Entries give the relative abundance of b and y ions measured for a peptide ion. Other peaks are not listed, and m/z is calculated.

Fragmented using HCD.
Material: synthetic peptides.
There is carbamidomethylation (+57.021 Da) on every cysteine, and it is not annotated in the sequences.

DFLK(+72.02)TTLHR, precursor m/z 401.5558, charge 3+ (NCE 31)
156.593 29 y2++
175.119 622 y1
213.135 17 y3++
263.103 287 b2
263.658 20 y4++
312.178 314 y2
339.179 5 b5++
376.187 15 b3
414.240 725 y6++
425.262 286 y3
470.782 617 y7++
526.310 448 y4
544.317 21 y8++
627.357 999 y5
827.473 133 y6
940.557 4 y7

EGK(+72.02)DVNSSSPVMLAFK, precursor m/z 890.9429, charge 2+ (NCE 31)
147.113 388 y1
187.071 71 b2
294.181 587 y2
365.218 457 y3
387.187 849 b3
478.302 412 y4
490.268 30 y9++
502.214 506 b4
537.241 4 b10++
601.283 274 b5
609.343 399 y5
640.339 44 y12++
652.295 20 b12++
708.411 16 y6
715.326 64 b6
744.356 10 b14++
802.358 6 b7
805.464 623 y7
817.890 11 b15++
826.422 86 y15++
889.390 17 b8
892.496 739 y8
976.422 16 b9
979.528 523 y9
1066.560 477 y10
1180.603 999 y11
1279.672 337 y12
1303.583 21 b12
1394.698 258 y13
1416.667 11 b13

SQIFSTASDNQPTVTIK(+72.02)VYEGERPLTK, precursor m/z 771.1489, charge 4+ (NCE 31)
147.113 67 y1
216.098 999 b2
248.160 38 y2
307.703 4 y5++
329.182 280 b3
400.735 7 y7++
458.297 85 y4
476.250 114 b4
535.966 13 y13+++
546.788 37 y9++
563.282 23 b5
596.322 35 y10++
614.398 59 y5
635.023 122 y16+++
664.330 21 b6
696.380 82 y11++
735.367 27 b7
743.441 13 y6
752.922 46 y12++
800.462 164 y7
803.446 138 y13++
822.399 7 b8
852.980 73 y14++
869.448 7 y23+++
903.504 69 y15++
918.471 7 y24+++
929.505 71 y8
937.426 22 b9
945.478 7 b25+++
945.976 50 b17++
952.030 507 y16++
956.166 3 y25+++
995.510 14 b18++
1016.060 20 y17++
1051.469 11 b10
1073.081 18 y18++
1092.568 188 y9
1130.595 15 y19++
1174.111 28 y20++
1179.528 4 b11
1191.637 157 y10
1209.629 18 y21++
1260.153 16 y22++
1303.669 12 y23++
1391.753 83 y11
1433.745 2 y25++
1497.775 3 y26++
1504.837 19 y12
1605.885 52 y13
1704.953 1 y14
1806.001 3 y15

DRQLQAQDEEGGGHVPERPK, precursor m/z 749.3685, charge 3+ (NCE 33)
147.113 20 y1
244.166 50 y2
272.135 39 b2
356.690 24 b6++
400.194 23 b3
400.267 45 y3
431.748 39 y7++
460.259 18 y8++
478.233 21 b8++
488.770 26 y9++
513.278 57 b4
517.281 64 y10++
542.755 19 b9++
581.802 24 y11++
626.362 999 y5
641.337 124 b5
646.323 81 y12++
703.837 77 y13++
712.374 55 b6
725.430 220 y6
761.337 430 b14++
803.384 33 y15++
810.872 149 b15++
840.432 85 b7
862.489 46 y7
919.511 36 y8
955.459 146 b8
976.532 28 y9
1001.970 60 b18++
1033.554 120 y10
1084.502 91 b9
1162.596 52 y11
1213.544 100 b10
1270.566 52 b11
1327.587 74 b12
1384.609 315 b13

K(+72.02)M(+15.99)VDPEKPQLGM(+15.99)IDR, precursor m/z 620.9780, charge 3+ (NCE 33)
175.119 521 y1
290.146 44 y2
348.159 562 b2
447.227 197 b3
473.245 409 y8++
537.292 218 y9++
550.265 41 y4
562.254 471 b4
607.287 242 y5
650.340 822 y11++
707.853 172 y12++
720.371 206 y6
757.388 355 y13++
788.349 88 b6
830.905 125 y14++
848.429 132 y7
916.444 38 b7
945.482 999 y8
1073.577 75 y9

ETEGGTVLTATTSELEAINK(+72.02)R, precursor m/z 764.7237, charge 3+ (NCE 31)
175.119 674 y1
231.098 208 b2
375.235 154 y2
417.162 13 b4
489.278 999 y3
566.304 29 y9++
602.362 475 y4
673.399 833 y5
674.299 185 b7
753.394 18 y13++
787.383 195 b8
802.442 732 y6
888.431 31 b9
915.526 412 y7
938.505 33 y17++
1044.568 354 y8
1060.516 52 b11
1131.600 198 y9
1161.563 65 b12
1232.648 135 y10
1248.595 39 b13
1333.696 55 y11
1377.638 80 b14
1404.733 26 y12
1505.781 16 y13

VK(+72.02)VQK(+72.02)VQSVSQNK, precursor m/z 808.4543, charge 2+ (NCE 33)
147.113 107 y1
261.156 118 y2
300.192 999 b2
399.260 275 b3
476.246 527 y4
527.319 131 b4
575.315 124 y5
662.347 219 y6
727.435 172 b5
790.405 288 y7
826.503 61 b6
889.474 378 y8
1089.590 262 y9
1217.648 308 y10
1316.717 596 y11

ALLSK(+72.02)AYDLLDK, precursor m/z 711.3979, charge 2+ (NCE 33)
147.113 285 y1
185.128 999 b2
262.140 339 y2
298.213 172 b3
375.224 212 y3
385.245 70 b4
488.308 344 y4
519.279 129 y8++
562.795 71 y9++
603.335 250 y5
656.398 39 b6
766.398 515 y6
837.435 932 y7
1037.551 412 y8
1124.583 903 y9
1237.667 323 y10

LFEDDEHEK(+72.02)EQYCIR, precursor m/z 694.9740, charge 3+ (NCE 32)
175.119 999 y1
261.160 546 b2
288.203 185 y2
390.202 10 b3
443.682 9 b7++
505.229 37 b4
534.761 51 y7++
608.262 14 b9++
611.297 83 y4
749.299 17 b6
911.881 7 y13++
1015.400 14 b8

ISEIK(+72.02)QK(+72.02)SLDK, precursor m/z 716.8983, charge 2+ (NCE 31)
147.113 708 y1
201.123 469 b2
262.140 696 y2
322.187 79 b5++
330.166 499 b3
443.250 218 b4
462.256 670 y4
486.274 96 b7++
495.777 262 y7++
552.319 53 y8++
643.366 50 b5
643.846 56 b10++
660.356 313 y10++
662.372 516 y5
790.430 589 y6
971.541 15 b7
990.547 999 y7
1103.631 468 y8
1232.673 299 y9
1319.705 330 y10

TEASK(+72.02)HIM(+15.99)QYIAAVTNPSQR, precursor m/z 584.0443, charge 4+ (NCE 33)
175.119 162 y1
231.098 190 b2
244.135 196 y4++
302.135 42 b3
303.178 67 y2
390.210 113 y3
487.262 999 y4
557.763 209 b9++
589.283 31 b5
601.305 400 y5
616.305 62 b16+++
639.295 311 b10++
695.837 95 b11++
702.353 429 y6
731.356 90 b12++
801.421 75 y7
839.426 78 b7
872.458 70 y8
943.496 67 y9
986.461 61 b8
1114.520 93 b9
1277.583 107 b10
1390.667 33 b11

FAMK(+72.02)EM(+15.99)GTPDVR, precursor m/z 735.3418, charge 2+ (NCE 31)
175.119 183 y1
219.113 406 b2
274.187 999 y2
350.153 58 b3
389.214 33 y3
396.189 4 y7++
486.267 450 y4
550.269 81 b4
560.769 85 y9++
587.315 95 y5
626.289 76 y10++
644.336 353 y6
661.808 8 y11++
679.312 23 b5
791.372 263 y7
826.347 19 b6
883.369 3 b7
920.414 488 y8
984.417 23 b8
1120.530 180 y9
1196.496 9 b10
1251.571 82 y10
1322.608 21 y11

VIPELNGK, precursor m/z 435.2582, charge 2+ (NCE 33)
147.113 247 y1
204.134 458 y2
213.160 519 b2
318.177 999 y3
329.182 324 y6++
431.261 751 y4
560.304 450 y5
657.357 408 y6

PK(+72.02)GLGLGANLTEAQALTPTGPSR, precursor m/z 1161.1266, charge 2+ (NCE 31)
175.119 254 y1
262.151 27 y2
298.176 308 b2
355.198 296 b3
359.204 102 y3
416.225 143 y4
468.282 345 b4
517.273 49 y5
525.303 98 b5
614.320 999 y12++
614.326 999 y6
638.387 280 b6
695.409 34 b7
715.373 435 y7
766.446 97 b8
813.926 4 y16++
828.457 250 y8
854.467 4 b17++
880.489 92 b9
899.495 195 y9
927.489 12 y19++
953.518 22 b19++
984.031 8 y20++
993.573 130 b10
1012.542 23 y21++
1027.553 150 y10
1094.620 33 b11
1098.590 251 y11
1112.600 22 y22++
1223.663 66 b12
1227.633 105 y12
1294.700 14 b13
1328.680 186 y13
1441.765 105 y14
1493.796 28 b15
1555.807 144 y15
1606.880 90 b16
1626.845 72 y16
1683.866 171 y17
1707.928 62 b17
1796.950 90 y18
1853.972 144 y19
1906.028 5 b19
1967.056 41 y20